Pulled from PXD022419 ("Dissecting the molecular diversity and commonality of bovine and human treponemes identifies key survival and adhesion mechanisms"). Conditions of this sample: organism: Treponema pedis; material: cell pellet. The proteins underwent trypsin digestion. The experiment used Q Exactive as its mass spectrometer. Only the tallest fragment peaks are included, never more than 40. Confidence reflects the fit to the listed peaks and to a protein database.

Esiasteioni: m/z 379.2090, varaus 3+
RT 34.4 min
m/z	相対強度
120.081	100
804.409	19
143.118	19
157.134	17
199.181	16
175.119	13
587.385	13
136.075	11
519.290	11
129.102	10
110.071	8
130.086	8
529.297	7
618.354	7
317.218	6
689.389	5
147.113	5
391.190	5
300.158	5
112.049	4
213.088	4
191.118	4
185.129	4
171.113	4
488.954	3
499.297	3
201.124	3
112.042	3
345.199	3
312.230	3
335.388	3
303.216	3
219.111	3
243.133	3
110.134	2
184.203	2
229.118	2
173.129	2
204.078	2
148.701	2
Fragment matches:
imm(F): 120.081
y1-H2O: 129.102
y1-NH3: 130.086
int(AV-CO): 143.118
y1: 147.113
int(AL-CO): 157.134
int(AV): 171.113
int(VT-CO): 173.129
int(AL): 185.129
a2: 191.118
int(VT): 201.124
b2: 219.111
int(LD): 229.118
y2: 303.216
y6 2+: 345.199
y4: 519.290
y5: 618.354
y6: 689.389
y7: 804.409
ID: FALDAVTDRK
Assignment confidence: near certain
Modified residues: none | Molecular formula: C50H82N14O16 | Mass error: +1.6 ppm | Intensity explained: 66% | Order taken from the database: F1-A2, T7-D8